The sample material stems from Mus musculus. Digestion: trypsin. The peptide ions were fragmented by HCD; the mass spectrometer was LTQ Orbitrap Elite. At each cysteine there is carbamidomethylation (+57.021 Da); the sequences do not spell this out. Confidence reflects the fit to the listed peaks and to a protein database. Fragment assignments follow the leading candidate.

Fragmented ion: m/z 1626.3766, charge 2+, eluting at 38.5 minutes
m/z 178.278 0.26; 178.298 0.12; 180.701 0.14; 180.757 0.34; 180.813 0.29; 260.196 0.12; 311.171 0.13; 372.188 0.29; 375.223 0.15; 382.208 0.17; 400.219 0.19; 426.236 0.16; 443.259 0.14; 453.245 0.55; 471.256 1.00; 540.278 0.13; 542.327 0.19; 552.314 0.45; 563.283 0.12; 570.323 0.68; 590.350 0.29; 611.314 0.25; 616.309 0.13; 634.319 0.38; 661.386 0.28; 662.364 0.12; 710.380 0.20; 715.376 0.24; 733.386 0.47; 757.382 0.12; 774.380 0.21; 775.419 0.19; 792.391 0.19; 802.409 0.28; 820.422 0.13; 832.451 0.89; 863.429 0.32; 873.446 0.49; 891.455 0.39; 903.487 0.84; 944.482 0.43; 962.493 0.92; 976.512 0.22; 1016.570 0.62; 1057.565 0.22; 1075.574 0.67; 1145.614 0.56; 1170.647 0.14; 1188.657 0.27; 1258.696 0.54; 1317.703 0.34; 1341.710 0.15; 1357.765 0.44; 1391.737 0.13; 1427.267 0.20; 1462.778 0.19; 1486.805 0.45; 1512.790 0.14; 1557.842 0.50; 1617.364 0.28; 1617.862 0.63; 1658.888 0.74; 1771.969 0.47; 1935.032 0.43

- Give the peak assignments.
  260.20 y2 +LK; 375.22 y3 +D; 590.35 y5 +SK; 661.39 y6 +A; 832.45 y8 +GN; 903.49 y9 +A; 1016.57 y10 +L; 1145.61 y11 +E; 1258.70 y12 +L; 1357.77 y13 +V; 1486.81 y14 +E; 1557.84 y15 +A; 1658.89 y16 +T; 1771.97 y17 +L; 1935.03 y18 +Y; 1341.71 y25²⁺; 400.22 b5; 471.26 b6 +A; 570.32 b7 +V; 733.39 b8 +Y; 820.42 b9 +S; 891.46 b10 +A; 962.49 b11 +A; 1075.57 b12 +I; 1188.66 b13 +L; 1317.70 b14 +E; 311.17 b4-H2O; 382.21 b5-H2O; 453.25 b6-H2O; 552.31 b7-H2O; 715.38 b8-H2O; 802.41 b9-H2O; 873.45 b10-H2O; 944.48 b11-H2O; 1057.57 b12-H2O; 1170.65 b13-H2O; 443.26 a6; 542.33 a7; 1617.36 p-H2O²⁺; 1617.86 p-NH3²⁺

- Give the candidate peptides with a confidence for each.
  * VGATAAVYSAAILEYLTAEVLELAGNASKDLK [98%]

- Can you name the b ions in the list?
  b5, b6, b7, b8, b9, b10, b11, b12, b13 and b14.